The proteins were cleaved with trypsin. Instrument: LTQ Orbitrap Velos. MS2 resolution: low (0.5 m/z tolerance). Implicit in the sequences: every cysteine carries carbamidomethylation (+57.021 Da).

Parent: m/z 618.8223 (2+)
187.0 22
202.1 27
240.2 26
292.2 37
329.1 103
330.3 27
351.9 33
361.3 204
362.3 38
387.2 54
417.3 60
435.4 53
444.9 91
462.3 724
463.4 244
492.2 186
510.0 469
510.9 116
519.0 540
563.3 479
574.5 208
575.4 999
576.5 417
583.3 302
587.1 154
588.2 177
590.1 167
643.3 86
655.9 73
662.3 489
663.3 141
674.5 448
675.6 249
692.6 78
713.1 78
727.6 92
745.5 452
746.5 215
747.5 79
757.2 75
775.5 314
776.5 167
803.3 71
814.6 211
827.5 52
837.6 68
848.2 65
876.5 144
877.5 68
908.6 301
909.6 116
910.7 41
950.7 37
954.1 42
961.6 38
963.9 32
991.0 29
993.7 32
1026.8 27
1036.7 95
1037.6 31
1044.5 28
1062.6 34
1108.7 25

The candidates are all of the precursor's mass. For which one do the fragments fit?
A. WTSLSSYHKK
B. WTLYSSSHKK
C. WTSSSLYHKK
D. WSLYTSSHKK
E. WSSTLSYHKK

The answer is E.

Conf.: very likely, 90%
Assigned peaks: [(575.4, "y4"), (462.3, "b4"), (662.3, "y5 or b6"), (576.5, "y4 iso1"), (775.5, "y6"), (463.4, "b4 iso1"), (361.3, "b3"), (776.5, "y6 iso1"), (876.5, "y7"), (877.5, "y7 iso1"), (362.3, "b3 iso1"), (1062.6, "a9")]